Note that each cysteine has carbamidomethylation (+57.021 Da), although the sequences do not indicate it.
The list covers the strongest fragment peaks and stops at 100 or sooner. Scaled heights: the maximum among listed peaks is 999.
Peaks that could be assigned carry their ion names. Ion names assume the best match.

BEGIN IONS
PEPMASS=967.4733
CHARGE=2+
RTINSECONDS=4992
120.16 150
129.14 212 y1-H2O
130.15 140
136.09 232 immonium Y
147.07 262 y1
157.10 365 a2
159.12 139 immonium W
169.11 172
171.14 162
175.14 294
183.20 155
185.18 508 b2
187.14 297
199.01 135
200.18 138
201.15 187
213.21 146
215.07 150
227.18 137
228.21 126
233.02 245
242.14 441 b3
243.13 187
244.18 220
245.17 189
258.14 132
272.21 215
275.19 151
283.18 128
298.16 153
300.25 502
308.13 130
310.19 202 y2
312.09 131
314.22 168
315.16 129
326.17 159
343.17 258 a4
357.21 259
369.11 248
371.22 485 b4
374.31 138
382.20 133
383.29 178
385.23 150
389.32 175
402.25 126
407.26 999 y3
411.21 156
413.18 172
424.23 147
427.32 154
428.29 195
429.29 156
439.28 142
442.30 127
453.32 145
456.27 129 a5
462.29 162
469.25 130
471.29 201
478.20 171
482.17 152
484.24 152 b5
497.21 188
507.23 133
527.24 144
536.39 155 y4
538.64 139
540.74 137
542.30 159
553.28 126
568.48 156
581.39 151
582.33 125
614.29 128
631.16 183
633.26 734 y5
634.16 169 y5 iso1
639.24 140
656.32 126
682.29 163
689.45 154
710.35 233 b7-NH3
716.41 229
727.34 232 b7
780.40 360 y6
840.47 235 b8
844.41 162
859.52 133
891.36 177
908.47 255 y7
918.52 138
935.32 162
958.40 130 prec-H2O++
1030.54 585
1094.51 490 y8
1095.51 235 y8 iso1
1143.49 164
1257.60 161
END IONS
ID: ALGELENIWQM[Oxidation]PEPYK
Confidence in the match: 0.99
Monoisotopic mass: 1932.9292 Da; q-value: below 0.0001; Neutral mass: 1932.932 Da; Residues the ladder does not order: A1-L2, E6-N7

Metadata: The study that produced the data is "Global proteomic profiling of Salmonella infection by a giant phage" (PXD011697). Biological source: Salmonella phage SPN3US. Sample conditions: material: cells; medium: M9CA medium with glucose. Digestion was done with trypsin. Run on Orbitrap Fusion Lumos. Fragments were measured at unit resolution, so match them within 0.5 m/z.